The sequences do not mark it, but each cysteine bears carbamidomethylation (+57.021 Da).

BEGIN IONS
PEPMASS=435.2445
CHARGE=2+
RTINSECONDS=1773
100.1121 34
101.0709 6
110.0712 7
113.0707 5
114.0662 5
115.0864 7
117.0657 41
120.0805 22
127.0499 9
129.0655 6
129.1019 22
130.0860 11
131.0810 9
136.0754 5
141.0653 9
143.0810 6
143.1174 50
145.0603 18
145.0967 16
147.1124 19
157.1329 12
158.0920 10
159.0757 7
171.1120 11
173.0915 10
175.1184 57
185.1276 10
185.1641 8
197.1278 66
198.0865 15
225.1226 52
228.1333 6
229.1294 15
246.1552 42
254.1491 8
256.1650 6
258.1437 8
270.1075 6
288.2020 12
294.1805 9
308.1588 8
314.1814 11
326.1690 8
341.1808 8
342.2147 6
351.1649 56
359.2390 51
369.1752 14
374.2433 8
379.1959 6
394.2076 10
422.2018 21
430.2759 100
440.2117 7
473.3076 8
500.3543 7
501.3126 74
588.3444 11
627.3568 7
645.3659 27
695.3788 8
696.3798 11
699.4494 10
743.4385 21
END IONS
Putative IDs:
1. (-17.03)-QLGSAALAR: 99%
Mods: cyclisation to pyroglutamate on the N-terminus; Calculated monoisotopic mass: 868.4767 Da; Mass error: -2.5 ppm; Intensity explained: 73%; Protein: ADP-ribosylation factor GTPase-activating protein 2 (ARFGAP2, Q8N6H7); Position in protein: 120-128; Species: Homo sapiens; Observed mass: 868.474 Da; Stretches of unproven order: Q1-L2
Interpreted peaks: 101.0709 is Imm-Q, 115.0864 is internal AA-CO, 117.0657 is internal GS-CO, 127.0499 is internal GS-H2O, 131.0810 is internal SA-CO, 141.0653 is internal SA-H2O, 143.0810 is internal AA, 143.1174 is internal LG-CO, 145.0603 is internal GS, 157.1329 is internal AL-CO, 158.0920 is y1-NH3, 159.0757 is internal SA, 171.1120 is internal LG, 175.1184 is y1, 185.1276 is internal AL, 197.1278 is a2, 225.1226 is b2, 229.1294 is y2-NH3, 246.1552 is y2, 254.1491 is a3, 256.1650 is internal AAL, 258.1437 is internal LGS, 314.1814 is y7-H2O++, 341.1808 is a4, 342.2147 is y3-NH3, 351.1649 is b4-H2O, 359.2390 is y3, 369.1752 is b4, 422.2018 is b5-H2O, 430.2759 is y4, 440.2117 is b5, 501.3126 is y5, 588.3444 is y6, 627.3568 is y7-H2O, 645.3659 is y7

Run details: The biological material was derived from Homo sapiens. Recorded for this sample: run type: fraction series; strain: HCCLM3; material: cells; health: hepatocellular carcinoma; method: Q Exactive, data-dependent LC-MS/MS. Fragmentation: HCD.